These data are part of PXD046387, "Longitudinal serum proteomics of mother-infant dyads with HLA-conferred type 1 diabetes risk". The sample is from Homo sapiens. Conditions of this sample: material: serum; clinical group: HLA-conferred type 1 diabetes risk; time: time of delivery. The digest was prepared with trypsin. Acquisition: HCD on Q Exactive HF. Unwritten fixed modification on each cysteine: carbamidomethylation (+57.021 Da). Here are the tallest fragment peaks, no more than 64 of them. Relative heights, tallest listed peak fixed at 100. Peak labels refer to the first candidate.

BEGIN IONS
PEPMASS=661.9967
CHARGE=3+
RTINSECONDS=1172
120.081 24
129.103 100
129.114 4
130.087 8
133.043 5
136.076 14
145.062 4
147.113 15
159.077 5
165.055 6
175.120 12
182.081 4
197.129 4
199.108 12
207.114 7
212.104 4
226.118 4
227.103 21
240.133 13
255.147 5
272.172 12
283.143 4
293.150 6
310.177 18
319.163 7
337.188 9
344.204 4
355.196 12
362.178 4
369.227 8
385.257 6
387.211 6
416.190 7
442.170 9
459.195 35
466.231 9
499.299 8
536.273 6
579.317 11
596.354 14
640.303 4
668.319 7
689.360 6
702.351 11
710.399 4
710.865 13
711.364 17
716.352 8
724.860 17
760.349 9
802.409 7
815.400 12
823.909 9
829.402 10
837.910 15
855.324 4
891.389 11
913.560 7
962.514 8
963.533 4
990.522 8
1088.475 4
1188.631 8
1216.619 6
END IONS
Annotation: 459.195 is b4, 120.081 is F immonium, 310.177 is y2, 724.860 is b13^2+, 837.910 is b15^2+, 136.076 is Y immonium, 355.196 is internal PEK, 829.402 is b15-NH3^2+, 442.170 is b4-NH3, 337.188 is internal PEK-H2O, 716.352 is b13-NH3^2+, 668.319 is b12^2+, 536.273 is y4, 293.150 is y2-NH3, 182.081 is y1, 129.114 is R immonium, 226.118 is internal PAG
Putative peptide: (+43.01)-SGRDPNHFRPAGLPEKY
How sure: outside chance
Precursor neutral mass: 1982.968 Da